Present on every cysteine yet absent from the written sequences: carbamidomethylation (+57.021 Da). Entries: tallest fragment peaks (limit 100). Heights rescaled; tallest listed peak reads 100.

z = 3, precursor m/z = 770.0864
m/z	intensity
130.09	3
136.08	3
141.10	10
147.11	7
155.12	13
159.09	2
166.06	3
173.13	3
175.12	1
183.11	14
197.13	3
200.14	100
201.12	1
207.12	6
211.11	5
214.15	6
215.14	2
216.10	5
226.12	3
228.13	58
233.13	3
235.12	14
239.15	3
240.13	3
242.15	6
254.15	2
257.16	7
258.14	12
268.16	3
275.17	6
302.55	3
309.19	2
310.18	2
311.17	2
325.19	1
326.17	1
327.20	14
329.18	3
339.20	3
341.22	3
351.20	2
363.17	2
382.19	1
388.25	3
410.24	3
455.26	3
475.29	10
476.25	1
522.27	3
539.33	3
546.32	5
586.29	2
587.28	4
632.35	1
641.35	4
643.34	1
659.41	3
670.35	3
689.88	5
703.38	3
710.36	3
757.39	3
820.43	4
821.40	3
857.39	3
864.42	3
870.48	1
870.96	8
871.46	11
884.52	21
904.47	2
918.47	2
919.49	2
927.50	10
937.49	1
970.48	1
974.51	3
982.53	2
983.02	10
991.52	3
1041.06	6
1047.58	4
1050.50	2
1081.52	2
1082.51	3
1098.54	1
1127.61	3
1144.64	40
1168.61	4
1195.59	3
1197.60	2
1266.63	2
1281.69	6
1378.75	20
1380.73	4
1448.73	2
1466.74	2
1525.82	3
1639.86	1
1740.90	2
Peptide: NIVQITNFPHPYPQLASLQK, 99%
Mass error: -0.1 ppm | Protein: Probable glutamyl endopeptidase, chloroplastic (KK1_030772, A0A151RYR0) | Position in protein: 616-635 | Organism: Cajanus cajan | Stretches of unproven order: N1-I2, P13-Q14
Interpreted peaks: 130.09 -> y1-NH3, 136.08 -> imm(Y), 147.11 -> y1, 173.13 -> int. SL-CO, 183.11 -> int. SL-H2O, 197.13 -> int. IT-H2O, 200.14 -> a2, 201.12 -> int. SL, 207.12 -> int. PH-CO, 211.11 -> b2-NH3, 214.15 -> int. QI-CO, 215.14 -> int. IT, 216.10 -> int. TN, 226.12 -> int. PQ, 228.13 -> b2, 235.12 -> int. PH, 242.15 -> int. QI, 257.16 -> y2-H2O, 258.14 -> y2-NH3, 275.17 -> y2, 309.19 -> b3-H2O, 310.18 -> b3-NH3, 311.17 -> int. ITN-H2O, 327.20 -> b3, 329.18 -> int. ITN, 339.20 -> int. PQL, 341.22 -> int. IVQ, 363.17 -> int. TNF, 382.19 -> int. FPH, 388.25 -> y3, 410.24 -> int. PQLA, 455.26 -> b4, 475.29 -> y4, 476.25 -> int. ITNF, 546.32 -> y5, 632.35 -> y11-H2O^2+, 641.35 -> y11^2+, 659.41 -> y6, 670.35 -> int. PYPQLA, 689.88 -> y12^2+, 820.43 -> y14^2+, 870.96 -> y15^2+, 871.46 -> y15^2+ isotope, 884.52 -> y8, 927.50 -> y16^2+, 982.53 -> y17-H2O^2+, 983.02 -> y17-NH3^2+, 991.52 -> y17^2+, 1041.06 -> y18^2+, 1047.58 -> y9, 1127.61 -> y10-NH3, 1144.64 -> y10, 1281.69 -> y11, 1378.75 -> y12, 1525.82 -> y13, 1639.86 -> y14, 1740.90 -> y15

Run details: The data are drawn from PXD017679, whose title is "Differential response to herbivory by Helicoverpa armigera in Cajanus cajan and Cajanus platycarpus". Sample species: Cajanus cajan. Experimental condition: material: leaf. The protease here was trypsin. Instrument: Q Exactive HF.